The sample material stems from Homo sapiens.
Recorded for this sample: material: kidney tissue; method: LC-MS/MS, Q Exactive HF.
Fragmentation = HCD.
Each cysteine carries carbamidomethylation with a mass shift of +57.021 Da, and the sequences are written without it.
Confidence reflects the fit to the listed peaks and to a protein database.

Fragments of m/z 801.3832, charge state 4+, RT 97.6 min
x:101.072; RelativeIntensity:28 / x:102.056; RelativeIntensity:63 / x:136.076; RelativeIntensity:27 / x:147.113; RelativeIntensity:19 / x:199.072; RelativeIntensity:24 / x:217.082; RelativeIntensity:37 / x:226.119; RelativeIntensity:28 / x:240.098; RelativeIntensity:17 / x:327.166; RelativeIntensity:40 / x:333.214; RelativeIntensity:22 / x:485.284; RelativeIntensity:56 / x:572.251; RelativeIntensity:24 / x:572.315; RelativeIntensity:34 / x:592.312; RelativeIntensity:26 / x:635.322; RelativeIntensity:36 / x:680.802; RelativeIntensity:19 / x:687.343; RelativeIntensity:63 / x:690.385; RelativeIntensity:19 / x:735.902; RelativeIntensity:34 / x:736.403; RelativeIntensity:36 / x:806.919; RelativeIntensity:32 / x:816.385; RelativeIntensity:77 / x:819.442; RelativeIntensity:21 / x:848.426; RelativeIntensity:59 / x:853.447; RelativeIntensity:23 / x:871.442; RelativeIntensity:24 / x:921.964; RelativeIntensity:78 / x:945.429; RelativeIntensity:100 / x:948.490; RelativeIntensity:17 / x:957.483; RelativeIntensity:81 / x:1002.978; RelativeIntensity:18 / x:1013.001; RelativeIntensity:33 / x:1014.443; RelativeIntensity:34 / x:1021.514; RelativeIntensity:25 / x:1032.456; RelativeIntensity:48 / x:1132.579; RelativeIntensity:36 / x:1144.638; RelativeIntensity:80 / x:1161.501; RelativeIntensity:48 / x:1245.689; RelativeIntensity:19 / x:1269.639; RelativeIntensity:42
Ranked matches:
1) RTNISDEESEQATEMLVHNAQNLMQSVK [99%]
Formula: C130H216N40O50S2 | Monoisotopic mass: 3201.5030 Da | Precursor mass error: +0.2 ppm | Precursor neutral mass: 3201.504 Da | Order not fixed by the main ion series: R1-I4, M15-V17, N19-Q21, N22-L23, M24-Q25, S26-V27
Peak identities:
- imm Q, 101.072
- imm E, 102.056
- y1, 147.113
- internal ES-18, 199.072
- internal ES, 217.082
- y3, 333.214
- b4, 485.284
- b10-18(2+), 572.251
- b5, 572.315
- y5, 592.312
- y11(2+), 635.322
- b12(2+), 680.802
- b6, 687.343
- y14(2+), 806.919
- b7, 816.385
- y7, 819.442
- y15(2+), 871.442
- y16(2+), 921.964
- b8, 945.429
- y17(2+), 957.483
- y18-17(2+), 1013.001
- b9-18, 1014.443
- y18(2+), 1021.514
- b9, 1032.456
- y10, 1132.579
- b10, 1161.501
- y11, 1269.639